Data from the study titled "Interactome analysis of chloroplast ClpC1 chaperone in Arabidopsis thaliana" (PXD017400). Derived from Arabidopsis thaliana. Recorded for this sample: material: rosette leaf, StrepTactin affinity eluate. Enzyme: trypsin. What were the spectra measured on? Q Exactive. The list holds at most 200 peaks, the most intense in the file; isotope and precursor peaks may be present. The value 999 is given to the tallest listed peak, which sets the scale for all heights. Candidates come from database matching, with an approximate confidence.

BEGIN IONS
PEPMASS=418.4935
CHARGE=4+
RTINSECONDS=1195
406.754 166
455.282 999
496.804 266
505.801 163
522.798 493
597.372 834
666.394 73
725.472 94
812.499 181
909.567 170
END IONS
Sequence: ELLFASTPSKPQKPK
Confidence in the match: good, 90%
PTMs: none
Molecular formula: C77H127N19O22
Precursor error: +2.7 ppm
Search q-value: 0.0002
Neutral mass: 1669.945 Da
Order not fixed by the main ion series: E1-S6, P11-K15
Annotation: 406.75 (y7(2+)); 455.28 (y8(2+)); 496.80 (y9-H2O(2+)); 505.80 (y9(2+)); 597.37 (y5); 666.39 (internal PSKPQK); 725.47 (y6); 812.50 (y7); 909.57 (y8)